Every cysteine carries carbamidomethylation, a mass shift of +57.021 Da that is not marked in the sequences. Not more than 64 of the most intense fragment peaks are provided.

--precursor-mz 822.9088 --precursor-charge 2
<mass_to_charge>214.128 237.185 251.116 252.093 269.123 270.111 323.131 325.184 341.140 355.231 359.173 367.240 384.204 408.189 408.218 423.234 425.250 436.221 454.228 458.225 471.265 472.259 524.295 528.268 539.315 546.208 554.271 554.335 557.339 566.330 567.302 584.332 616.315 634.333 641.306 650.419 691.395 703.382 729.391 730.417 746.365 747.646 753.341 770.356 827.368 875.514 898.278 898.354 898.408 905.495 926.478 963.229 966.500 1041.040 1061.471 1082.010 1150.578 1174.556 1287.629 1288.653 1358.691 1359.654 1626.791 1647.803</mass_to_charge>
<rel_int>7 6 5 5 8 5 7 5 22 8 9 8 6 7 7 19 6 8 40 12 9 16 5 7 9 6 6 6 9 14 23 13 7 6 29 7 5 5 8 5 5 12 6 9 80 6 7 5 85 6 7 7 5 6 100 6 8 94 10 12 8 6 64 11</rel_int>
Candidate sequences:
1) QASALLYAGESMFTR: near certain
PTMs: none
Calculated mass: 1643.7977 Da
Taxon: Mus musculus
Measured neutral mass: 1643.803 Da
Assigned peaks: b3-18 = 269.123, b3-17 = 270.111, b4-17 = 341.140, y3 = 423.234, b5-17 = 454.228, b5 = 471.265, y4 = 554.271, b6-18 = 566.330, b6 = 584.332, y5 = 641.306, b7-18 = 729.391, y6 = 770.356, y7 = 827.368, y8 = 898.408, y9 = 1061.471, y10 = 1174.556, y11 = 1287.629, y12 = 1358.691

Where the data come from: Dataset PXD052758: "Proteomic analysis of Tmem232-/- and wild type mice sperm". The biological source of the sample is Mus musculus. Conditions of this sample: material: sperm from caudal epididymis; time: 8 weeks old; multiplexed genotypes: Tmem232 knockout and wild type. Digestion protease: trypsin. MS used: timsTOF Pro. Fragments with a clear isotope pattern were recalculated as singly charged ions.